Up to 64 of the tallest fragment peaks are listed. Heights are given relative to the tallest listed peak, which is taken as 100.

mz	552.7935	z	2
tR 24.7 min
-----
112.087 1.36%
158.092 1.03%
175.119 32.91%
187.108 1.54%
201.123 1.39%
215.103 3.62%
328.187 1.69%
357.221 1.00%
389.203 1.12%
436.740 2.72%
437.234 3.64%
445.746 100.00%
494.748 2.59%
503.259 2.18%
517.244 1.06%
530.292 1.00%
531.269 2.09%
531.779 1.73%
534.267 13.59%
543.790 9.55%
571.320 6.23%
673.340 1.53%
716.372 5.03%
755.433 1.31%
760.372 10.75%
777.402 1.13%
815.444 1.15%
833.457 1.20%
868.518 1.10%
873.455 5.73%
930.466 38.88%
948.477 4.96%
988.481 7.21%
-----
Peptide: VDISRPFDR
Assignment confidence: firm, 99%
Lower-ranked matches: none close
Modifications: none | Formula: C48H77N15O15 | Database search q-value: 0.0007 | Protein's organism: Ferrimicrobium acidiphilum | Precursor neutral mass: 1103.572 Da
Peak annotations: 112.087 (imm R-NH3); 158.092 (y1-NH3); 175.119 (y1); 187.108 (a2); 201.123 (int(IS)); 215.103 (b2); 328.187 (b3); 389.203 (y6²⁺); 436.740 (y7-H2O²⁺); 437.234 (y7-NH3²⁺); 445.746 (y7²⁺); 494.748 (y8-NH3²⁺); 503.259 (y8²⁺); 517.244 (y4-NH3); 534.267 (y4); 543.790 (prec-H2O²⁺); 571.320 (b5); 673.340 (y5-NH3); 760.372 (y6-NH3); 777.402 (y6); 815.444 (b7); 873.455 (y7-NH3); 930.466 (b8); 988.481 (y8-NH3)

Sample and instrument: Sample origin: Ferrimicrobium acidiphilum DSM 19497. Conditions of this sample: strain: DSM 19497; material: cells. Cleaved with trypsin. Instrument: Orbitrap Fusion; fragmentation: HCD.